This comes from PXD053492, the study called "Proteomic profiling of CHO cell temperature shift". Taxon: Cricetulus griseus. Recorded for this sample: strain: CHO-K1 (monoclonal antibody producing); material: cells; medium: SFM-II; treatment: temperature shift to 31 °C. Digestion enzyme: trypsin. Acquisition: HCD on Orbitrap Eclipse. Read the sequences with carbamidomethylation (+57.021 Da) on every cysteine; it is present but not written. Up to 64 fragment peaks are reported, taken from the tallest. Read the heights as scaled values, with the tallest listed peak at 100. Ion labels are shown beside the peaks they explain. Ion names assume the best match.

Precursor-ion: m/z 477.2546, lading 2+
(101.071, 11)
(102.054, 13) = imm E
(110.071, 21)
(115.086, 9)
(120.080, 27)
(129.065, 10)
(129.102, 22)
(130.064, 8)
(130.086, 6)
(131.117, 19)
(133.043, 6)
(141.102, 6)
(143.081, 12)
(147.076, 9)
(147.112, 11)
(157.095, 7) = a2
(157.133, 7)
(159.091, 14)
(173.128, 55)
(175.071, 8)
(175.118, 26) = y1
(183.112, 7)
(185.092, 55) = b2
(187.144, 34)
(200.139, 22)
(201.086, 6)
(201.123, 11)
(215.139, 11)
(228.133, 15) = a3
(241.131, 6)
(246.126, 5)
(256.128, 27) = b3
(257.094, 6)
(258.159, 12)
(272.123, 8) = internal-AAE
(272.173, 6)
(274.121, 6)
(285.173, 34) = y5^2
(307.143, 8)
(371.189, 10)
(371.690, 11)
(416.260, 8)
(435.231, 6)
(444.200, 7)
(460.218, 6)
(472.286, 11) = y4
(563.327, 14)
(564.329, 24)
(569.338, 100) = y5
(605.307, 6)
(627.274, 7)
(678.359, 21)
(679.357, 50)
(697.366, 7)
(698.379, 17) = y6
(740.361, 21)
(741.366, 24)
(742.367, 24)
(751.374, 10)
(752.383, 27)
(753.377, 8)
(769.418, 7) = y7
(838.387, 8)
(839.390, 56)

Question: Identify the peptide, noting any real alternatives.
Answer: [+42.0106]-AAAEPPSLR 0.99

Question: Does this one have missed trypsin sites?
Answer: Zero.

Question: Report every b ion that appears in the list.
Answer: b2 and b3.

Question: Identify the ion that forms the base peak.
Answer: m/z 569.338 is assigned as y5, that is, the last 5 residues (PPSLR), charge 1+.

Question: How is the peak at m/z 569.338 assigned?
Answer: Peak at m/z 569.338, assigned y5: the last 5 residues (PPSLR), charge 1+.